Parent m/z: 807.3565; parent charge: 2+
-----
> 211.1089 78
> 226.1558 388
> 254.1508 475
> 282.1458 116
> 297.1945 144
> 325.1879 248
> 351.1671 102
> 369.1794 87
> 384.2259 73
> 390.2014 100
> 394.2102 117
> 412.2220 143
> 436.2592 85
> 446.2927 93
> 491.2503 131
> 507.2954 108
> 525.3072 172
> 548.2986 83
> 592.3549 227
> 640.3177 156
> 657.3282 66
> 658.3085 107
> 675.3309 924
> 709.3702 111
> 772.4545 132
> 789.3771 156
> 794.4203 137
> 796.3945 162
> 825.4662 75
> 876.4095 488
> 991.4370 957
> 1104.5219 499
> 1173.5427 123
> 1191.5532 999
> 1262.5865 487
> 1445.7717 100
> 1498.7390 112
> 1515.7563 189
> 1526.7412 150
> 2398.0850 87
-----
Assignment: AS(ph)LASLDSNPSTNEK
Match probability: 0.99
Molecular formula: C62H105N18O30P
Calculated mass: 1612.6982 Da
Mass error: +0.2 ppm
Share of listed intensity explained: 66%
Backbone bonds with an ion: 9 of 14
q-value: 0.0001
Protein's organism: Homo sapiens
Residues whose order the peaks leave open: A1-L3, P10-S11, N13-K15
Matched peaks:
- 390.2014: y3
- 491.2503: y4
- 675.3309: y6
- 789.3771: y7
- 876.4095: y8
- 991.4370: y9
- 1104.5219: y10
- 1191.5532: y11
- 1262.5865: y12
- 657.3282: y6-H2O
- 658.3085: y6-NH3
- 1173.5427: y11-H2O
- 254.1508: b3-H3PO4
- 325.1879: b4-H3PO4
- 412.2220: b5-H3PO4
- 525.3072: b6-H3PO4

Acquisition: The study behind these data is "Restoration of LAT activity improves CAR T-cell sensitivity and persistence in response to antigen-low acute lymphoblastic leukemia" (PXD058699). Sample species: Homo sapiens. Protein digestion was performed with trypsin. The instrument used was Q Exactive HF-X. Fragments with a clear isotope pattern were recalculated as singly charged ions.